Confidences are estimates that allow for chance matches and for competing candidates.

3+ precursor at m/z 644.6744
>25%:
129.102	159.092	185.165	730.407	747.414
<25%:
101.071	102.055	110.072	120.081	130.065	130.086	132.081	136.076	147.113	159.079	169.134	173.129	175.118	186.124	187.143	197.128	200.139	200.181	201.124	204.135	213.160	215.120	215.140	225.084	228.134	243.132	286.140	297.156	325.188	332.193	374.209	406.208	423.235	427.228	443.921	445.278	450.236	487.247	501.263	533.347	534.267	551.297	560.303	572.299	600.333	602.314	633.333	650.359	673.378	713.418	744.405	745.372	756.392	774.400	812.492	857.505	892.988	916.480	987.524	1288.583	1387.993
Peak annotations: 147.113 y1, 204.135 y2, 332.193 y4, 445.278 y5, 560.303 y6, 673.378 y7, 730.407 y8, 916.480 y9, 159.079 b2, 572.299 b6, 774.400 b8, 129.102 y1-H2O, 130.086 y1-NH3, 186.124 y2-H2O, 450.236 y9-NH3++, 756.392 b8-H2O, 286.140 internal GID, 102.055 immonium E, 159.092 immonium W
Peptide call: ASIKGDTTLEWGIDLGAGK
Conf.: 0.99
Lower-ranked matches: none in contention
Formula: C85H138N22O29
Likely co-fragmented peptide: IVSGDKIVSGDKISDSIIPVQFTR (4+), giving 175.118 y1, 213.160 b2, 423.235 y3, 551.297 y4, 600.333 b6, 650.359 y5, 713.418 b7, 747.414 y6, 812.492 b8

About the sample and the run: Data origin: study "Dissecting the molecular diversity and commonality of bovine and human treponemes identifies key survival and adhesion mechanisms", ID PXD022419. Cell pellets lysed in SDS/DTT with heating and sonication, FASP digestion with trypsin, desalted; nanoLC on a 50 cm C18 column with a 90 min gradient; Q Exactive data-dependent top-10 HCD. Conditions of this sample: material: cell pellet. Digestion was done with trypsin. The spectra were recorded on Q Exactive.